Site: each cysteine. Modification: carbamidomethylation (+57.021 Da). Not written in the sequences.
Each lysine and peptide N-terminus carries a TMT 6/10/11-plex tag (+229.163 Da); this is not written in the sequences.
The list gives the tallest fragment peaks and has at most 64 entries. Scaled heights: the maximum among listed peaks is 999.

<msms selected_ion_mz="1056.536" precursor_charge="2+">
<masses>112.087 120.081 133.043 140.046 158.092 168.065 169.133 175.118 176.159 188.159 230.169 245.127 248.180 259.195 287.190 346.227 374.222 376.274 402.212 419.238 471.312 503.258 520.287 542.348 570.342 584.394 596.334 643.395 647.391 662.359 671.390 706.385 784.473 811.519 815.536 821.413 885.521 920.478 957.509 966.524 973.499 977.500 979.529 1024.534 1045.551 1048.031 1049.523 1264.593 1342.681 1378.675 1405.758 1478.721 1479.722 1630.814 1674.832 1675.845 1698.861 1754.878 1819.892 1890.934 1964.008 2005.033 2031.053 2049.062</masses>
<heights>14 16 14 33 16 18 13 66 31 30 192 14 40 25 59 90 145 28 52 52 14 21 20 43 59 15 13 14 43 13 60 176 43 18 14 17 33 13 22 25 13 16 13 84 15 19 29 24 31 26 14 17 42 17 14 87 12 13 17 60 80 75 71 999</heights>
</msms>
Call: GSPVTLTCM[+15.9949]VDSVTPFR - 99%
Calculated monoisotopic mass: 2111.0594 Da
Matched intensity: 41%
Backbone bonds with an ion: 13 of 16
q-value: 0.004
Observed mass: 2111.057 Da
Peak annotations: R-NH3 immonium (112.09), F immonium (120.08), C(cam) immonium (133.04), y1-NH3 (158.09), y1 (175.12), cleaved tag (230.17), a1 (259.20), b1 (287.19), a2 (346.23), b2 (374.22), y3-NH3 (402.21), y3 (419.24), y4-NH3 (503.26), y4 (520.29), a4 (542.35), b4 (570.34), a5 (643.40), b5 (671.39), y6 (706.39), b6 (784.47), y7 (821.41), b7 (885.52), y8 (920.48), p-CH4SO 2+ (1024.53), b8 (1045.55), y11-CH4SO (1264.59), b11-CH4SO (1342.68), y13-CH4SO (1478.72)

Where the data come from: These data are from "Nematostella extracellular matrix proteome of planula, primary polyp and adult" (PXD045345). Origin (species): Nematostella vectensis. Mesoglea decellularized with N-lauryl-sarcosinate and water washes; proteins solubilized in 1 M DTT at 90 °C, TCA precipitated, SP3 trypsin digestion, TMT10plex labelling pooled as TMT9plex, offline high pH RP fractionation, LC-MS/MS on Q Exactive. Conditions of this sample: material: decellularized mesoglea (extracellular matrix). The sample was digested using trypsin. Which instrument? Q Exactive.